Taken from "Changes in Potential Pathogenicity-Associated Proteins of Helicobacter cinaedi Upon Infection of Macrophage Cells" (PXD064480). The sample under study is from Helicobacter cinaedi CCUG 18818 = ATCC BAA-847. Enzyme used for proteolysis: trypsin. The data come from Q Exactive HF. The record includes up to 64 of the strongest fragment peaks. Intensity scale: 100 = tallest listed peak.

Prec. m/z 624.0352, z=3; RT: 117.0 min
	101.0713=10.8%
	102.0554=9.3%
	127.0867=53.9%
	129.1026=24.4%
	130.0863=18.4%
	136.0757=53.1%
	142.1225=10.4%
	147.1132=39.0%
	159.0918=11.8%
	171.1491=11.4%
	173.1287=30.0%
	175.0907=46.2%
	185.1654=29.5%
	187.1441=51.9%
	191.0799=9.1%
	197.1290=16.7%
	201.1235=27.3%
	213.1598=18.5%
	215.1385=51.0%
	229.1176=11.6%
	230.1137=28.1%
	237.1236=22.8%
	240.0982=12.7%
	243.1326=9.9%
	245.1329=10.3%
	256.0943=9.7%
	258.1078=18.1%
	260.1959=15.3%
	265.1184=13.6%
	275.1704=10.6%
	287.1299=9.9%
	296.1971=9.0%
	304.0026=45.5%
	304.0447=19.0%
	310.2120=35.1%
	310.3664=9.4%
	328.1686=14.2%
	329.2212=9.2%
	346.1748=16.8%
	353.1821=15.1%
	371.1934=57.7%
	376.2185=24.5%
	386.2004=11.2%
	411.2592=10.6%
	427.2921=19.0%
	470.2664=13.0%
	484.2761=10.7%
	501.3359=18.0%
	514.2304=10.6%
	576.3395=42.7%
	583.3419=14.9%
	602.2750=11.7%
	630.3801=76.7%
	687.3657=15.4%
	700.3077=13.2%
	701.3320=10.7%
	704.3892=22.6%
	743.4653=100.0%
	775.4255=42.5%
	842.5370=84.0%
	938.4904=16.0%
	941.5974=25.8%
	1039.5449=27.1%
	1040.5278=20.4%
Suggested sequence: ITIVTQGSEVVIEQIIK - 0.99
PTMs: none
Chemical formula: C84H148N20O27
Calculated mass: 1869.0823 Da
Error: +0.8 ppm
Matched intensity: 44%
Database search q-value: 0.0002
Source protein: Acetolactate synthase small subunit (ilvH, A0AAI8MPU8)
Species: Helicobacter cinaedi
Order taken from the database: I1-T2, I3-V4, T5-E9
Ions assigned: immonium Q = 101.0713 | immonium E = 102.0554 | y1-H2O = 129.1026 | y1-NH3 = 130.0863 | y1 = 147.1132 | y3++ = 187.1441 | b2-H2O = 197.1290 | b2 = 215.1385 | y2 = 260.1959 | b3-H2O = 310.2120 | internal IEQ-H2O = 353.1821 | internal IEQ = 371.1934 | internal VTQG = 386.2004 | b4 = 427.2921 | internal IEQI = 484.2761 | y4 = 501.3359 | y5 = 630.3801 | y6 = 743.4653 | y7 = 842.5370 | y8 = 941.5974
Likely co-fragmented peptide: AMTVEWITYAQSLTQK, 3+, precursor 623.99. Ions: y2 = 275.1704 | y3 = 376.2185 | y6 = 704.3892 | y7 = 775.4255 | y8 = 938.4904 | y9 = 1039.5449